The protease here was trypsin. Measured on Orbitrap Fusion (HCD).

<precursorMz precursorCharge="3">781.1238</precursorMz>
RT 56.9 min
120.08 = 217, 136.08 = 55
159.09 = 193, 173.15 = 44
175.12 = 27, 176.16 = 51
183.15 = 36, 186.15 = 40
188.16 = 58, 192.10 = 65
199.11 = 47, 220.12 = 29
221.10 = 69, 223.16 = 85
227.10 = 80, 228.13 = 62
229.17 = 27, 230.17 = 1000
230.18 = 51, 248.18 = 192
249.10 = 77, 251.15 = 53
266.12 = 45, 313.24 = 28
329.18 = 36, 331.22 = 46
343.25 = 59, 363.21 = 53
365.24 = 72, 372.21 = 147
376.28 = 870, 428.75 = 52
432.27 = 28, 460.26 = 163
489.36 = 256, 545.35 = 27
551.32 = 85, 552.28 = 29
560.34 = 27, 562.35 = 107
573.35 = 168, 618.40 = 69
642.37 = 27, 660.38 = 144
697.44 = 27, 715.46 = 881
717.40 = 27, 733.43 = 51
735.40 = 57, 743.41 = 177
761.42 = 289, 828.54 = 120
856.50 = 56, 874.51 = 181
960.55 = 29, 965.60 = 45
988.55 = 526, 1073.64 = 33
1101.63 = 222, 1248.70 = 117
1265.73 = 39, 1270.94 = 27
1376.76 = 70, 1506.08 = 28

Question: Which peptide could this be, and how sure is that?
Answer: (+229.16)-TEISTLNLFQHLPELK(+229.16), probability 0.99

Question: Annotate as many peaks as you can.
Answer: 120.08: imm F, 199.11: internal PE-CO, 223.16: internal HL-CO, 227.10: internal PE, 228.13: internal LN, 230.17: intact tag, 251.15: internal HL, 266.12: internal QH, 329.18: internal TLN, 331.22: b1, 376.28: y1, 432.27: a2, 460.26: b2, 489.36: y2, 545.35: a3, 573.35: b3, 618.40: y3, 642.37: b4-H2O, 660.38: b4, 697.44: y4-H2O, 715.46: y4, 733.43: a5, 743.41: b5-H2O, 761.42: b5, 828.54: y5, 856.50: b6-H2O, 874.51: b6, 960.55: a7, 965.60: y6, 988.55: b7, 1073.64: a8, 1101.63: b8, 1248.70: b9, 1376.76: b10

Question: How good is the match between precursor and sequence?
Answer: The error is +1.6 ppm relative to the theoretical m/z of 781.1226.

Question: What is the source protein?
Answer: Neurobeachin-like 1 (Nbeal1, A0A8I6AQT8), residues 2320 to 2335.